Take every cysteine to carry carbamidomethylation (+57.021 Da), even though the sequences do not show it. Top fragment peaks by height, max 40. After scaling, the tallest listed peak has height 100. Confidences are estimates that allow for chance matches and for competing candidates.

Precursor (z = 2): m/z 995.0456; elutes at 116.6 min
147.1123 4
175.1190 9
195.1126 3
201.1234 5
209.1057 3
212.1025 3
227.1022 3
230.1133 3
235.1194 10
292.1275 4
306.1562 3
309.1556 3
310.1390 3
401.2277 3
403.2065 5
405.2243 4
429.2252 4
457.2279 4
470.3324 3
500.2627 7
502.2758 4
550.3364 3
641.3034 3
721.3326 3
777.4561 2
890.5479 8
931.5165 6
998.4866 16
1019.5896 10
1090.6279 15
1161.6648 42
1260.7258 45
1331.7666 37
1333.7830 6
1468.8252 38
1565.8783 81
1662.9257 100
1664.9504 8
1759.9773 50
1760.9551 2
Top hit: QTPPPHAVAAELNIYVIR - high
Monoisotopic mass: 1988.0843 Da; Matched intensity: 88%; Backbone bonds with an ion: 13 of 17; Species: Schistosoma mansoni; Residues whose order the peaks leave open: Q1-T2, N13-I14, Y15-I17
Fragment annotation:
175.12 → y1
195.11 → int(PP)
212.10 → b2-H2O
230.11 → b2
235.12 → int(PH)
306.16 → int(PHA)
309.16 → b3-H2O
310.14 → b3-NH3
403.21 → int(PPHA)
405.22 → int(PHAV)
429.23 → int(PPPH)
500.26 → int(PPPHA)
502.28 → int(PPHAV)
550.34 → y4
641.30 → b6-NH3
777.46 → y6
890.55 → y7
1019.59 → y8
1090.63 → y9
1161.66 → y10
1260.73 → y11
1331.77 → y12
1468.83 → y13
1565.88 → y14
1662.93 → y15
1759.98 → y16

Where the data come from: The material is from Schistosoma mansoni. Experimental condition: material: male head; time: adult, 45 days after mouse infection; sex: male. Proteolytic enzyme: trypsin.